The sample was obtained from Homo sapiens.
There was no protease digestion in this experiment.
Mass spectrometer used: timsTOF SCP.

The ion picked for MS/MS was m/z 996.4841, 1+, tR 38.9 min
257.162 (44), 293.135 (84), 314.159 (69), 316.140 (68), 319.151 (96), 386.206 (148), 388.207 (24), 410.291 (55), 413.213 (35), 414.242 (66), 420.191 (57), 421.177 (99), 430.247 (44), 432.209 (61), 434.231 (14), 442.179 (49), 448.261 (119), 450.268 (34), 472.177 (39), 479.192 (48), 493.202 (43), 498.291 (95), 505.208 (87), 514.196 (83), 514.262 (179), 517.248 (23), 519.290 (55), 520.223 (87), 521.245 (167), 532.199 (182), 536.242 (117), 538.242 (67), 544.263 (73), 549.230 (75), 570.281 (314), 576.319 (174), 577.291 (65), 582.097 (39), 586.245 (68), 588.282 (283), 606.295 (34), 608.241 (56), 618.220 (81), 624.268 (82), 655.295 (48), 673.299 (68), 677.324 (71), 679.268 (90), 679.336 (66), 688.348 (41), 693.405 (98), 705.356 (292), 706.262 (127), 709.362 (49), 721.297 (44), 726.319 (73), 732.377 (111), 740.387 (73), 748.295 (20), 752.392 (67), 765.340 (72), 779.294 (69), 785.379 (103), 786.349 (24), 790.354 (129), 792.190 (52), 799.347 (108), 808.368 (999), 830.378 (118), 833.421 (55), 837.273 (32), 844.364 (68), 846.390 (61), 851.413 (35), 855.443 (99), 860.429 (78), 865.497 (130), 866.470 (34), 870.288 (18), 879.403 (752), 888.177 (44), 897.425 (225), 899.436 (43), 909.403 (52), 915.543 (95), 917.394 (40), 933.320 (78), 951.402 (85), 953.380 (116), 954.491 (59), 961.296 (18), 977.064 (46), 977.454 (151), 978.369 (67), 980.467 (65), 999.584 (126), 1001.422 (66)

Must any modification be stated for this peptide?
None to report.

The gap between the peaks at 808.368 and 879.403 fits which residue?
Measured gap 71.035 versus residue mass 71.037: a match to alanine (A).

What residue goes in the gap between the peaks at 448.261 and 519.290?
A residue mass of 71.037, that of alanine (A), matches the observed gap of 71.029.

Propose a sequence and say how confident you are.
YQEGAKMAV, 0.99

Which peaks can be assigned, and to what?
| m/z | ion |
|---|---|
| 448.261 | y4 |
| 519.290 | y5 |
| 576.319 | y6 |
| 705.356 | y7 |
| 833.421 | y8 |
| 421.177 | b3 |
| 549.230 | b5 |
| 677.324 | b6 |
| 808.368 | b7 |
| 879.403 | b8 |
| 430.247 | y4-18 |
| 532.199 | b5-17 |
| 790.354 | b7-18 |
| 851.413 | a8 |
| 257.162 | int. GAK |
| 386.206 | int. EGAK |
| 388.207 | int. GAKM |

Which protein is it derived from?
Junction plakoglobin (JUP, P14923), residues 256 to 264.

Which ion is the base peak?
Assignment for m/z 808.368: b7, i.e. the first 7 residues (YQEGAKM), charge 1+.